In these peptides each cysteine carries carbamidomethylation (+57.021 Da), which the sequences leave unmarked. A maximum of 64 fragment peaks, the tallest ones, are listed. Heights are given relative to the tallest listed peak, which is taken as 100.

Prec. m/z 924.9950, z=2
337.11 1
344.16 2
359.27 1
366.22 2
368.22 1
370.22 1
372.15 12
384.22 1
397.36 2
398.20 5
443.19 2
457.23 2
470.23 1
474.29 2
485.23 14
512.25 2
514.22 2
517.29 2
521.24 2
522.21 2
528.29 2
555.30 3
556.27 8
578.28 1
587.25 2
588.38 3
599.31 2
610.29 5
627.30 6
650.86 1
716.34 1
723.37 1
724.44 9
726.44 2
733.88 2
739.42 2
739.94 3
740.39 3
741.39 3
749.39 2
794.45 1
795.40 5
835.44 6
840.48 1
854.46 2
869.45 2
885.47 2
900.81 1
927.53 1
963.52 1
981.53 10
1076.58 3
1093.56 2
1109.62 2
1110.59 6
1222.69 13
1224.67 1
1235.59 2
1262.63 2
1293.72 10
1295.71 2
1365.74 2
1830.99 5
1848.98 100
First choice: DQQLAALQQEHLDVIK
Assignment confidence: high
Chemical formula: C80H133N23O27
Calculated mass: 1847.9741 Da
Precursor error: +0.7 ppm
From protein: Golgin subfamily A member 3 (Golga3, P55937)
Protein's organism: Mus musculus
Precursor neutral mass: 1847.975 Da
Residues the ladder does not order: D1-Q3, Q9-E10, I15-K16
Annotation: {"a_3": 344.16, "y_3": 359.27, "b_3": 372.15, "y_4": 474.29, "b_4": 485.23, "y_9^2": 555.30, "b_5": 556.27, "a_6": 599.31, "b_6-NH3": 610.29, "b_6": 627.30, "b_7-NH3": 723.37, "y_6": 724.44, "y_13^2": 739.42, "b_7": 740.39, "y_14-H2O^2": 794.45, "b_14^2": 795.40, "y_8-H2O": 963.52, "y_8": 981.53, "y_10": 1222.69, "b_11": 1262.63, "y_11": 1293.72, "precursor": 1848.98}

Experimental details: The analysed material came from Mus musculus. Conditions of this sample: material: sperm from caudal epididymis; time: 8 weeks old; multiplexed genotypes: Tmem232 knockout and wild type. Proteins were cut into peptides with trypsin. Analysis was carried out on timsTOF Pro. Note that fragments of known charge are reported as if singly charged.